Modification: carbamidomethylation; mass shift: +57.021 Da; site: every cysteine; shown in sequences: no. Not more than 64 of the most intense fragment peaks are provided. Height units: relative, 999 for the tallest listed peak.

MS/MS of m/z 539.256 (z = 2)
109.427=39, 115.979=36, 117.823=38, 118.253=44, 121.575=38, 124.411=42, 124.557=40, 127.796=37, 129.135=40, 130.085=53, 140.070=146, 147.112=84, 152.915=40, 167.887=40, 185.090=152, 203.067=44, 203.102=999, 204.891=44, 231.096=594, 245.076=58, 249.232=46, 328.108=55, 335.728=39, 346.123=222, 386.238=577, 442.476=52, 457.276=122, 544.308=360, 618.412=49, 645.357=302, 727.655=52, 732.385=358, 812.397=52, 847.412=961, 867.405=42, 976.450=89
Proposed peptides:
- TEN[Deamidated]STSAPAAK	secure
Intensity explained: 81%
Bonds covered: 8 of 10
Taxon: Homo sapiens
Measured neutral mass: 1076.497 Da
Residues the ladder does not order: P8-A10
Interpreted peaks:
y1-17: 130.085
y1: 147.112
N[Deamidated]S internal: 203.067
a2: 203.102
b2: 231.096
EN[Deamidated] internal: 245.076
b3: 346.123
y4: 386.238
y5: 457.276
y6: 544.308
y7: 645.357
y8: 732.385
y9: 847.412
y10: 976.450

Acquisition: The origin of the sample is Homo sapiens. The protease here was trypsin. Fragmentation method: HCD.